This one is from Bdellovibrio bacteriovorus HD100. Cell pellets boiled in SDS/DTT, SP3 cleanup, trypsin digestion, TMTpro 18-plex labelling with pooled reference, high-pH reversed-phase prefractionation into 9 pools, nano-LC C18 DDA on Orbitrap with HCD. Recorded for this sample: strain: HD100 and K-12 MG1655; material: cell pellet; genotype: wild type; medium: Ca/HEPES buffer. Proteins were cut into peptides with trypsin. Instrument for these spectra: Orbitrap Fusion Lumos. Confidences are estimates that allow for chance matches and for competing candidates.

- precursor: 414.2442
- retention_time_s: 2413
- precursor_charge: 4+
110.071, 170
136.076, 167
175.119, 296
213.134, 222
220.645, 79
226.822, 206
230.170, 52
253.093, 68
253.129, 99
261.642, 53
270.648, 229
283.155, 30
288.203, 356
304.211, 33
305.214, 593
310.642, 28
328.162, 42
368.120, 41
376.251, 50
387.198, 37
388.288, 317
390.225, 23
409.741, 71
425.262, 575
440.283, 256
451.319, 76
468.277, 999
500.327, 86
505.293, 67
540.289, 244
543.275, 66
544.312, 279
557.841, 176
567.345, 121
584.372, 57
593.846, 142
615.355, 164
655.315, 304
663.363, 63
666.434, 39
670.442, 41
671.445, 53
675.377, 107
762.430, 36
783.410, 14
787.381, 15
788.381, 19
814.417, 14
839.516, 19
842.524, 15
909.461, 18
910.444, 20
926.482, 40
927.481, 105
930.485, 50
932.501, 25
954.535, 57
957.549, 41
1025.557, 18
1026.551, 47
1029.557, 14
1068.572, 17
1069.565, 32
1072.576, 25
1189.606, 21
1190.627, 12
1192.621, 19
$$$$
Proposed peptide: (+304.21)-YVK(+304.21)DDHLR
Confidence in the match: 99%
Close rivals: none close
Calculated monoisotopic mass: 1652.9495 Da
Backbone bonds with an ion: 7 of 7
Source protein: Phytoene dehydrogenase (Bd1724, Q6MMB2)
Taxon: Bdellovibrio bacteriovorus
Measured neutral mass: 1652.948 Da
Stretches of unproven order: none
Fragment ions: 110.071 -> immonium H, 136.076 -> immonium Y, 175.119 -> y1, 213.134 -> y3++, 253.093 -> int(DH), 261.642 -> y4-H2O++, 270.648 -> y4++, 288.203 -> y2, 305.214 -> intact tag, 328.162 -> y5++, 368.120 -> int(DDH), 409.741 -> prec-H2O++++, 425.262 -> y3, 440.283 -> a1, 468.277 -> b1, 500.327 -> b3++, 540.289 -> y4, 544.312 -> y6++, 557.841 -> b4++, 567.345 -> b2, 593.846 -> y7++, 615.355 -> b5++, 655.315 -> y5, 663.363 -> int(K(+304.21)DD), 762.430 -> int(VK(+304.21)DD)